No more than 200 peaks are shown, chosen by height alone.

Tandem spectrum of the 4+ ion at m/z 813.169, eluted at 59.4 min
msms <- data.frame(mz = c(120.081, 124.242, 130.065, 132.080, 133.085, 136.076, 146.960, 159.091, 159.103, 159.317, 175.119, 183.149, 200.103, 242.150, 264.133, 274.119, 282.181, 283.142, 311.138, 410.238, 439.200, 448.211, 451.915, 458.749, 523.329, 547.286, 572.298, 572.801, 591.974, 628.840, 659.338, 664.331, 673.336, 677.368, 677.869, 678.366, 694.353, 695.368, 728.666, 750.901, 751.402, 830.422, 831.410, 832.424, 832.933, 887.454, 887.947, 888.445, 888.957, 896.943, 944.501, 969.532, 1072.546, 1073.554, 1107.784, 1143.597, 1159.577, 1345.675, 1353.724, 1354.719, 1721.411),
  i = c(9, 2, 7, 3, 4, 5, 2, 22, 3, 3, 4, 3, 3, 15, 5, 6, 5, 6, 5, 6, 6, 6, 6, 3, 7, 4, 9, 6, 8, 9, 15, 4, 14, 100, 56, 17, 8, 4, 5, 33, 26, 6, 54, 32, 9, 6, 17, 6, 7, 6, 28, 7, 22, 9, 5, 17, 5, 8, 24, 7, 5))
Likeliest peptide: IGM[+15.9949]YVLHLESWLQYFPLAQIHFVSGER
Confidence in the match: almost certain
Mods: oxidation on M3
Share of listed intensity explained: 86%
Species: Homo sapiens
Neutral mass: 3248.647 Da
Assignments:
y12(2+) 677.368
y12(2+) iso1 677.869
y7 831.410
y13(2+) 750.901
y14(2+) 832.424
y8 944.501
y13(2+) iso1 751.402
y12 1353.724
immonium W 159.091
b9 1072.546
y15-17(2+) 887.947
y10 1143.597
y12(2+) iso2 678.366
int(LQ) 242.150
b11(2+) 673.336
immonium F 120.081
y10(2+) 572.298
b9 iso1 1073.554
y14(2+) iso1 832.933
y11(2+) 628.840
b11 1345.675
y6 694.353
y12 iso1 1354.719
int(PLAQ) 410.238
y4 448.211
y15-18(2+) 887.454
int(YF-28) 283.142
b7 830.422
int(SW) 274.119
y15-17(2+) iso1 888.445
int(QYF) 439.200
y10(2+) iso1 572.801
y12(3+) 451.915
immonium Y 136.076
b10 1159.577
int(YF) 311.138
int(PLA) 282.181
b11-18(2+) 664.331
y5 547.286
y1 175.119
int(AQ) 200.103

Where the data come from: Taxon: Homo sapiens. Digestion: trypsin. MS2 fragmentation method: HCD.